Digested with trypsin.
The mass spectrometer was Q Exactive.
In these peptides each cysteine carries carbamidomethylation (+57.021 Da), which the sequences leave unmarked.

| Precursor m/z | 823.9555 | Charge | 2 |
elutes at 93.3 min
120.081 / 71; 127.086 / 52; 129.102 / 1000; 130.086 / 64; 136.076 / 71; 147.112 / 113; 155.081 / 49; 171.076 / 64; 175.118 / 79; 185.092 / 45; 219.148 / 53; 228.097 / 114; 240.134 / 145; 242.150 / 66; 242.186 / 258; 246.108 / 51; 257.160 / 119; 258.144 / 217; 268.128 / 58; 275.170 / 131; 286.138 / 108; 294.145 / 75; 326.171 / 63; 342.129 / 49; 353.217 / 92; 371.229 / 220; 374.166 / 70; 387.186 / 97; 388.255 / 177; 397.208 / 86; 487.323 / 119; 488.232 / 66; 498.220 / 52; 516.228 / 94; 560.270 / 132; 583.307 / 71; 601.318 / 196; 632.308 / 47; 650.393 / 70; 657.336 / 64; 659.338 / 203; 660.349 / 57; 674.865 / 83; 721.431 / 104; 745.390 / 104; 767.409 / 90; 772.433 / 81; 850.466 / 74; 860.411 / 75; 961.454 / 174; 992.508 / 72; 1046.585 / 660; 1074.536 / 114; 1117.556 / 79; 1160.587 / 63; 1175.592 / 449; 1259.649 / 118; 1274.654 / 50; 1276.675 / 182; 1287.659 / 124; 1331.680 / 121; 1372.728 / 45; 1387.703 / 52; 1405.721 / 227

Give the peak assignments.
147.112 is y1 +K | 275.170 is y2 +Q | 388.255 is y3 +I | 487.323 is y4 +V | 850.466 is y7 +EAY | 1046.585 is y9 +PV | 1276.675 is y11 +TE | 1405.721 is y12 +E | 767.409 is y13^2 +K | 242.186 is b2 +LK | 371.229 is b3 +E | 601.318 is b5 +TE | 1160.587 is b10 | 1259.649 is b11 +V | 1372.728 is b12 +I | 129.102 is y1-H2O | 130.086 is y1-NH3 | 257.160 is y2-H2O | 258.144 is y2-NH3 | 1387.703 is y12-H2O | 353.217 is b3-H2O | 583.307 is b5-H2O | 242.150 is internal IQ | 326.171 is internal EPV | 397.208 is internal PVEA | 488.232 is internal KETE | 560.270 is internal PVEAY | 659.338 is internal PVEAYV | 136.076 is Imm-Y

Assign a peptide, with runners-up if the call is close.
LKETEPVEAYVIQK (0.99)

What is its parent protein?
Microtubule-associated protein 1B (EGK_16567, G7MU92, Macaca mulatta), residues 867 to 880; the same sequence is also encoded elsewhere (other genes: 1).

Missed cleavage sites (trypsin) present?
1 left uncut: after K2.

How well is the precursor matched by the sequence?
Theoretical m/z = 823.9536, thus error = +2.3 ppm.